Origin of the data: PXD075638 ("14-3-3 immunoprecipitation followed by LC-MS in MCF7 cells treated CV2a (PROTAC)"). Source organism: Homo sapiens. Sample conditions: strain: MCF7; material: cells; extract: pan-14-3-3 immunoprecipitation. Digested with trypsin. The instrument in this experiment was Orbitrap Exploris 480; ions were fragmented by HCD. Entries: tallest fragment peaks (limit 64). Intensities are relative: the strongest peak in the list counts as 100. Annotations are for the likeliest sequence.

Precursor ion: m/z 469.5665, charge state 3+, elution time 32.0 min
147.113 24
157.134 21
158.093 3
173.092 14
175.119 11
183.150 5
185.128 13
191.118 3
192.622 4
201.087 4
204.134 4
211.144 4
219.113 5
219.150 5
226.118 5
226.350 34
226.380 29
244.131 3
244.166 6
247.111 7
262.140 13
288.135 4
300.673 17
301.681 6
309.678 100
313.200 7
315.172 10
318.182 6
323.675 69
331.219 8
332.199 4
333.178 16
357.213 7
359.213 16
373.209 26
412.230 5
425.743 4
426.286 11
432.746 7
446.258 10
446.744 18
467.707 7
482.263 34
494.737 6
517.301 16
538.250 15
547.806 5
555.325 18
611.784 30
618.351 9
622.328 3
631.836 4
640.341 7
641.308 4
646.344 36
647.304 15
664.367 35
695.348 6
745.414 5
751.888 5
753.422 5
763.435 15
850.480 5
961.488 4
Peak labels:
m/z 157.134: a2
m/z 158.093: y1-NH3
m/z 175.119: y1
m/z 185.128: b2
m/z 331.219: y2
m/z 332.199: b3
m/z 494.737: y8²⁺
m/z 538.250: y9²⁺
m/z 611.784: y10²⁺
m/z 641.308: y5-NH3
m/z 647.304: y11²⁺
Match: LAFSAVC(+57.02)PDDRR, probability 99%
PTMs: carbamidomethylation on C7; Theoretical neutral mass: 1405.6772 Da; Error: +0.3 ppm; Backbone bonds with an ion: 6 of 11; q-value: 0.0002; Protein: Regulator of G-protein signaling 12 (RGS12, O14924); Protein positions: 299-310; Organism: Homo sapiens; Observed mass: 1405.678 Da; Residues the ladder does not order: A5-D10
Probably co-isolated: RGVLEPLENLHK, charge 3, m/z 468.94; its peaks: y1 147.113, b3 313.200, b4 426.286, b5 555.325, y5 640.341, y6 753.422, y7 850.480